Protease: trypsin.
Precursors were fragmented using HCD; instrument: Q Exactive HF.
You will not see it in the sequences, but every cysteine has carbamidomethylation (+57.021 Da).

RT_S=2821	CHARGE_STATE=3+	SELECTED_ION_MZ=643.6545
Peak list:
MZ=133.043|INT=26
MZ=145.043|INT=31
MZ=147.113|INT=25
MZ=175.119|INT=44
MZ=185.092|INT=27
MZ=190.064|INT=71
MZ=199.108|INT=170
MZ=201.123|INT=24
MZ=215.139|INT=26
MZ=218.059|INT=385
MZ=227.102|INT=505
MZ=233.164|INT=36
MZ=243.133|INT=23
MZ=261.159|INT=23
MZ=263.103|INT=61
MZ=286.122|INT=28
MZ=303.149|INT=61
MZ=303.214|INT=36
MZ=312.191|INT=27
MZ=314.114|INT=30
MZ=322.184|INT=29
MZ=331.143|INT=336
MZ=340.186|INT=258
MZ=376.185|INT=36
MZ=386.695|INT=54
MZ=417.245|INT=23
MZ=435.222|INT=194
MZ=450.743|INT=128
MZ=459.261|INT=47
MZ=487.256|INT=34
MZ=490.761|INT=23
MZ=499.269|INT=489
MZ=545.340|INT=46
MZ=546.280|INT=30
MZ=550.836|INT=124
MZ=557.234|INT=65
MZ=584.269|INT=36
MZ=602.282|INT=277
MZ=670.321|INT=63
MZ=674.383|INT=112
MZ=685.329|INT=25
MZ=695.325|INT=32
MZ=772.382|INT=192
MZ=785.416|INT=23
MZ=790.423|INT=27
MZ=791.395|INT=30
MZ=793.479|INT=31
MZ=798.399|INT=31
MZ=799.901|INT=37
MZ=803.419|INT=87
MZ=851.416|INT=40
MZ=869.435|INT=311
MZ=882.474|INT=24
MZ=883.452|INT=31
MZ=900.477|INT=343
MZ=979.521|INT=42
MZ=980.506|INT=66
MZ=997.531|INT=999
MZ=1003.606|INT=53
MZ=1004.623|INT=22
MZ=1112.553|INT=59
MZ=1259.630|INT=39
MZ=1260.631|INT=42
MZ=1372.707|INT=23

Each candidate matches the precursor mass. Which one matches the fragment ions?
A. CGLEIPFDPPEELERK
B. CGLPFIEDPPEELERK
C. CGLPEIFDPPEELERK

C, peptide CGLPEIFDPPEELERK. Count the b and y ions that match: 15 for A, 13 for B and 17 for C.

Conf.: 99%
Peaks accounted for:
ion	m/z
a1	133.04
y1	147.11
a2	190.06
int PE-28	199.11
int EI-28	215.14
b2	218.06
int PE	227.10
int IF-28	233.16
int EI	243.13
int IF	261.16
int FD	263.10
a3	303.15
y2	303.21
b3	331.14
int LPE	340.19
int IFD	376.19
y7^2+	450.74
int PEIF	487.26
y8-17^2+	490.76
y8^2+	499.27
y4	545.34
b5	557.23
int PEIFD	602.28
b6	670.32
y5	674.38
int PPEELE	695.33
y6-18	785.42
y13-17^2+	791.40
y13^2+	799.90
y6	803.42
y7-18	882.47
y7-17	883.45
y7	900.48
y8-18	979.52
y8-17	980.51
y8	997.53
y9	1112.55
y10	1259.63
y10 isotope	1260.63
y11	1372.71